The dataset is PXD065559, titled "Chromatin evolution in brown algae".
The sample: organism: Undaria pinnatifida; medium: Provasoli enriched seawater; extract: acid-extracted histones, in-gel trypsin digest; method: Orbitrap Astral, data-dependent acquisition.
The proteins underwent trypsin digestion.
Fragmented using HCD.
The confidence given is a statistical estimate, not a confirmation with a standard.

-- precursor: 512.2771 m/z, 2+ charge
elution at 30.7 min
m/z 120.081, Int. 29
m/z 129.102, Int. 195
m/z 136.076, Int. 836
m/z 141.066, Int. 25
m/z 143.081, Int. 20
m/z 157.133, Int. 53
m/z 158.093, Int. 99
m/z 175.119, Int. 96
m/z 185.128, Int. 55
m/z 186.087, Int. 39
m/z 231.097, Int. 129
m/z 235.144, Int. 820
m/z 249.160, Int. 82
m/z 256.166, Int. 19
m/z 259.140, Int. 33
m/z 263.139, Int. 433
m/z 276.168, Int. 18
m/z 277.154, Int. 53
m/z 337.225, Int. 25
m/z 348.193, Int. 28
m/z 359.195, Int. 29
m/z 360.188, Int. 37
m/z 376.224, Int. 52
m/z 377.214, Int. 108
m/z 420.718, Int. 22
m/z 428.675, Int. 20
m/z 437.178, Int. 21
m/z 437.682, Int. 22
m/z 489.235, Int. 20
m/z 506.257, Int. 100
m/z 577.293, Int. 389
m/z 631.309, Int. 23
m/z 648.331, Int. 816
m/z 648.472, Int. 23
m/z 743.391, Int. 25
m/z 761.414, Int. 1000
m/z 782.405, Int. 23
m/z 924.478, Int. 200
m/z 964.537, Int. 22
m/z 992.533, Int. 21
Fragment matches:
761.414	y7
136.076	imm(Y)
235.144	a2
648.331	y6
263.139	b2
577.293	y5
924.478	y8
231.097	internal ET
377.214	y3
506.257	y4
158.093	y1-NH3
175.119	y1
249.160	internal YL-CO
185.128	internal LA
277.154	internal YL
157.133	internal LA-CO
376.224	b3
360.188	y3-NH3
259.140	y2-NH3
348.193	internal YLA
631.309	y6-NH3
143.081	internal AA
489.235	y4-NH3
256.166	internal LAA
276.168	y2
First choice: VYLAAETTR
Confidence: near certain
Modified residues: none
Formula: C45H74N12O15
Precursor error: -0.0 ppm
Matched intensity: 91%
Bond coverage: 8 of 8
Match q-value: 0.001
Protein: Photosystem I iron-sulfur center (psaC, A0A0R6MC08)
Measured neutral mass: 1022.540 Da
Order not shown by the fragments: none